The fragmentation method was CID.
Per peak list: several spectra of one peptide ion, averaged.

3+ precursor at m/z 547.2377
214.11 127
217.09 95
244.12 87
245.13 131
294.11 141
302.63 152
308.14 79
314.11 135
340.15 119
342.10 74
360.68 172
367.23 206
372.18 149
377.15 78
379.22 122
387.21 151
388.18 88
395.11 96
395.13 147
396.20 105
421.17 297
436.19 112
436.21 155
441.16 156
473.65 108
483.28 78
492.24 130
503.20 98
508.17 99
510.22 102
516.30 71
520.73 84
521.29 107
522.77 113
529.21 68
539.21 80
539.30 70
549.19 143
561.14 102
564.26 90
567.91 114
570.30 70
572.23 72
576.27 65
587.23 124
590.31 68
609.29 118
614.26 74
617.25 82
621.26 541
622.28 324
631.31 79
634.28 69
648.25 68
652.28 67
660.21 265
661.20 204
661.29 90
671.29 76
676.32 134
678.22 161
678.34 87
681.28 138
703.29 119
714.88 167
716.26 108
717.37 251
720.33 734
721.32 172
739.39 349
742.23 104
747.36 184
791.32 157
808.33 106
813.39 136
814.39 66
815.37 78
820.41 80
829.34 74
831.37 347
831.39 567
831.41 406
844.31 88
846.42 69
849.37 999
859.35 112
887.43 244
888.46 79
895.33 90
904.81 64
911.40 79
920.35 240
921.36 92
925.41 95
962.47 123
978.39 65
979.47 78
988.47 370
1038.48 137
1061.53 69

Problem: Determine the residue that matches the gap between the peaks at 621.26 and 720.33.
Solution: The match is valine (V): gap 99.07, residue mass 99.07.

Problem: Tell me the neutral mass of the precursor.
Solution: 1638.691 Da, which is the difference m/z − 1.00728 multiplied by 3.

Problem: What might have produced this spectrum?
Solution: GC(+57.02)C(+57.02)GSGVIEVGQTC(+57.02)R (0.99)

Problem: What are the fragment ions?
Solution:
436.21	y3+
564.26	y4+
621.26	y5+
720.33	y6+
360.68	y6++
849.37	y7+
962.47	y8+
1061.53	y9+
678.22	b7+
791.32	b8+
920.35	b9+
302.63	y5-NH3++
703.29	y6-NH3+
831.39	y7-H2O+
522.77	y9-NH3++
561.14	b6-H2O+
660.21	b7-H2O+
244.12	SGV internal
921.36	b9+ isotope

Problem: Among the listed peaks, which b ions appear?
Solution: b7, b8 and b9.

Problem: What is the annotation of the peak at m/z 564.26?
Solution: At m/z 564.26 the ion is y4+, which denotes the last 4 residues (QTCR), charge 1+.

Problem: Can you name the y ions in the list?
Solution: y3, y4, y5, y6, y7, y8 and y9.